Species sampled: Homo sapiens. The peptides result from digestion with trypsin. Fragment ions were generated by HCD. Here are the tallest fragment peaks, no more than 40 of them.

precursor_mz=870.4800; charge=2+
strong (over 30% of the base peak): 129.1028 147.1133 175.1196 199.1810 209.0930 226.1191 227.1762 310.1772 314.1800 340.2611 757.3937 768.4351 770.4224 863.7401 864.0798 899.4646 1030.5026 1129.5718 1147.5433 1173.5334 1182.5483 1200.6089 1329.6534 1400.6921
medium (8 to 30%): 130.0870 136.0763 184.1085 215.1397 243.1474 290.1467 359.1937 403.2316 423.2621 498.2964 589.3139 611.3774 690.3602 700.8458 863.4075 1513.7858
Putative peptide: LILAEAVMEGRPTPDK
Conf.: confident, 99%
Mods: none | Molecular formula: C76H130N20O24S | Calculated monoisotopic mass: 1738.9288 Da | Precursor mass error: +9.6 ppm | Explained intensity: 55% | Backbone bonds with an ion: 10 of 15
Labelled peaks: 129.1028: y1-H2O, 130.0870: y1-NH3, 147.1133: y1, 199.1810: a2, 227.1762: b2, 340.2611: b3, 359.1937: y3, 611.3774: b6, 700.8458: y13(2+), 757.3937: y14(2+), 770.4224: y7, 899.4646: y8, 1030.5026: y9, 1129.5718: y10, 1200.6089: y11, 1329.6534: y12, 1400.6921: y13, 1513.7858: y14